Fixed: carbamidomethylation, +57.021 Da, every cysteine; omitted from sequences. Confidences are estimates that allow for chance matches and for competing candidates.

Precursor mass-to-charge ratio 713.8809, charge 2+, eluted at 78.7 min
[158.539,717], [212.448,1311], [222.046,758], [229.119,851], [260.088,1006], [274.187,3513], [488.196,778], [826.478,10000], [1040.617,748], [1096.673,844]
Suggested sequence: IDSGDLPIVAGDVR [90%]
Modifications: none; Calculated mass: 1425.7464 Da; Error: +0.6 ppm; Matched intensity: 79%; Backbone bonds with an ion: 4 of 13; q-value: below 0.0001; Precursor neutral mass: 1425.747 Da; Residues whose order the peaks leave open: I1-D2, S3-D5, P7-D12, V13-R14
Identified fragments: {"274.187": "y2 +VR", "826.478": "y8", "229.119": "b2 +ID", "488.196": "b5 +SGD", "260.088": "internal DSG"}

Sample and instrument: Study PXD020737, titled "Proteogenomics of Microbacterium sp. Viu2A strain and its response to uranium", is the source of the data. The analysed material came from Microbacterium sp. Conditions of this sample: strain: Viu2A. Proteolytic enzyme: trypsin. Spectrometer: Q Exactive HF.